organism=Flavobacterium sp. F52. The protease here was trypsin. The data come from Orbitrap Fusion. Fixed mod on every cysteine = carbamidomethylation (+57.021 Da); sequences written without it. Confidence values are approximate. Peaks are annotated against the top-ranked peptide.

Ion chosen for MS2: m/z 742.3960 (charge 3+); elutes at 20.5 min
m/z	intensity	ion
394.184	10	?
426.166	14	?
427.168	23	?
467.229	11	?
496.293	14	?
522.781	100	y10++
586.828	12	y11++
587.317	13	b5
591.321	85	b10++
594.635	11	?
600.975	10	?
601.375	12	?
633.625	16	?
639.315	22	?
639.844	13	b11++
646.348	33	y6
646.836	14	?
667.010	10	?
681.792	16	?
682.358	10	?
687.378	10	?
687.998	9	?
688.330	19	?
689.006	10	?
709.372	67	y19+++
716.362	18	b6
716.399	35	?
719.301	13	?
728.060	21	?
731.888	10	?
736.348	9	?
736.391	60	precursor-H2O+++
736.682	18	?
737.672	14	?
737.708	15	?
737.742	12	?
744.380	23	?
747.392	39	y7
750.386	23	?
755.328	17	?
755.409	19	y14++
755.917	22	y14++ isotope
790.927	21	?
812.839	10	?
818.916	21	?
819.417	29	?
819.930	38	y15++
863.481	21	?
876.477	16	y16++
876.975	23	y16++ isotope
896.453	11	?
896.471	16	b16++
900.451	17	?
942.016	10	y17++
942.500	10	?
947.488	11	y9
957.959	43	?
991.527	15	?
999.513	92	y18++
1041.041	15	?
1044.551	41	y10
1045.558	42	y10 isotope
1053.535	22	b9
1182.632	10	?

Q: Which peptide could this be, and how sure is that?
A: VKDMIEHSLKPTVTPDTSVK (confidence 99%)